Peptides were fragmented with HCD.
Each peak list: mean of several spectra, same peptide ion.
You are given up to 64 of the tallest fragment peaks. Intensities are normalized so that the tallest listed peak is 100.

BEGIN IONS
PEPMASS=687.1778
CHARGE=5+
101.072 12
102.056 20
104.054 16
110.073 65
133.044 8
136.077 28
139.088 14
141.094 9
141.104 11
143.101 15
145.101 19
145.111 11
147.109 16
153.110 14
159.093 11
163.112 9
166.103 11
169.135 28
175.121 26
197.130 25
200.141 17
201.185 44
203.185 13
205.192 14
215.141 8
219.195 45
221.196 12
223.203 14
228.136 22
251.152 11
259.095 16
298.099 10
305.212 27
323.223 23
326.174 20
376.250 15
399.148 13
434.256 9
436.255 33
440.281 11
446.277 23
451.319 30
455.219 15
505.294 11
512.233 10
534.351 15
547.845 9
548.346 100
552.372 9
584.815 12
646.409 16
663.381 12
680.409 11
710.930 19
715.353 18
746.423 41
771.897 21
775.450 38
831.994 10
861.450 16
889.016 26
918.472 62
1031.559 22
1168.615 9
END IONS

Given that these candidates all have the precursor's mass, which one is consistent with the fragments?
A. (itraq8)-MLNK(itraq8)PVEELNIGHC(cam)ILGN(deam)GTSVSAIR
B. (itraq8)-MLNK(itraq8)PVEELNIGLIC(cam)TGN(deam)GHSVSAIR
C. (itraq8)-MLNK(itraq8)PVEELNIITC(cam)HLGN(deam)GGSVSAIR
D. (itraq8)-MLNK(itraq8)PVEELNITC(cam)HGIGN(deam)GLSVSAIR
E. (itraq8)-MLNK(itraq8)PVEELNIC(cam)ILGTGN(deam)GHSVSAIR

C fits best. Match counts for b and y ions: 11 for A, 11 for B, 18 for C, 11 for D and 11 for E.

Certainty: 0.99
Labelled peaks: 102.056: E immonium, 104.054: M immonium, 110.073: H immonium, 133.044: C(cam) immonium, 169.135: internal PV-CO, 175.121: y1, 197.130: internal PV, 200.141: internal LN-CO, 215.141: internal IT, 228.136: internal LN, 251.152: internal HL, 259.095: internal EE, 298.099: internal C(cam)H, 305.212: whole tag, 326.174: internal PVE, 399.148: internal TC(cam)H, 436.255: b1, 446.277: y4, 455.219: internal PVEE, 512.233: internal ITC(cam)H, 548.346: b4^2, 584.815: y12^2, 646.409: b6^2, 663.381: b3, 710.930: b7^2, 715.353: y14^2, 746.423: y8, 771.897: y15^2, 775.450: b8^2, 831.994: b9^2, 861.450: y9, 889.016: b10^2, 918.472: y10, 1031.559: y11, 1168.615: y12